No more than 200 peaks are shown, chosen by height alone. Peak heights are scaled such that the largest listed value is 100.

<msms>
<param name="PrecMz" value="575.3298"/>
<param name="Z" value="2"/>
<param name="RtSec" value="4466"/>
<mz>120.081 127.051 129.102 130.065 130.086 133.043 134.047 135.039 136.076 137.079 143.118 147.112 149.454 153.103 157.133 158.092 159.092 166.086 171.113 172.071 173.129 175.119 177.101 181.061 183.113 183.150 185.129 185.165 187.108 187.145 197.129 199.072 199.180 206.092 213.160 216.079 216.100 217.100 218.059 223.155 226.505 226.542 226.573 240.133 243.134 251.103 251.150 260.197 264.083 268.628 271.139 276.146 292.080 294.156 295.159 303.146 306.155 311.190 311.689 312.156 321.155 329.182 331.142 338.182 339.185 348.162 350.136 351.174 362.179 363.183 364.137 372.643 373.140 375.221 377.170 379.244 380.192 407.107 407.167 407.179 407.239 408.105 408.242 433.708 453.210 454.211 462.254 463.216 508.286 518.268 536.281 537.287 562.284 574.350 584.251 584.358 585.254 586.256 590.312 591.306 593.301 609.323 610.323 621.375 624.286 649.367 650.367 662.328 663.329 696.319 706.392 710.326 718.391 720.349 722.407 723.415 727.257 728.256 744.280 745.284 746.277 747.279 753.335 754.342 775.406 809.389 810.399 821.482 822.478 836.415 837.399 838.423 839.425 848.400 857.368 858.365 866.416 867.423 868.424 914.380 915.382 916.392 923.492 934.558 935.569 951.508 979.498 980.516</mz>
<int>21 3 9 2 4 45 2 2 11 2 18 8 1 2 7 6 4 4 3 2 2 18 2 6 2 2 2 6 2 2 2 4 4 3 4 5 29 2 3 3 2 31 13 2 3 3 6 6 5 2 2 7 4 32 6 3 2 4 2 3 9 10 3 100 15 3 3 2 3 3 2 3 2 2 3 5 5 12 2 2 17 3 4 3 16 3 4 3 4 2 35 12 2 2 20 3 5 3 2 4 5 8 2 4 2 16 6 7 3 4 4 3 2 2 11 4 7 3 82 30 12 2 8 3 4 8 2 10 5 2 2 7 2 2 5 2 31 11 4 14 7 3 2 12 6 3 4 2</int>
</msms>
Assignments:
- y1, 147.11
- y2, 260.20
- y3, 375.22
- y4, 462.25
- y5, 609.32
- y6, 722.41
- y7, 821.48
- y8, 934.56
- b2, 216.10
- b3, 329.18
- y1-H2O, 129.10
- y1-NH3, 130.09
- y5-H2O, 591.31
- b2-NH3, 199.07
- b3-NH3, 312.16
- imm. F, 120.08
- y5 M+1, 610.32
- y6 M+1, 723.42
- y8 M+1, 935.57
ID: SQLVIFSDIK
Confidence in the match: highly likely
Modifications: none | Formula: C53H88N12O16 | Theoretical neutral mass: 1148.6441 Da | Explained intensity: 14% | Bond coverage: 8 of 9 | Source protein: Uncharacterized protein (Ferpe_1544, H9UDL8) | Order taken from the database: S1-Q2
Further peaks fit a co-eluting peptide: GVHIEIC(+57.02)GIC(+57.02)MDYR (3+), giving y1 175.12, b3 294.16, y2 338.18, b4 407.24, y3 453.21, b5 536.28, y4 584.25, b6 649.37, y5 744.28, y6 857.37, b8 866.42, y7 914.38, b9 979.50

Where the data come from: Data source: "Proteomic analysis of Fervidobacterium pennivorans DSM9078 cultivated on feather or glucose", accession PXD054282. Sample: Fervidobacterium pennivorans DSM 9078. The sample: strain: DSM 9078; genome: CP003260. Digestion was done with trypsin. Instrument = Orbitrap Exploris 480.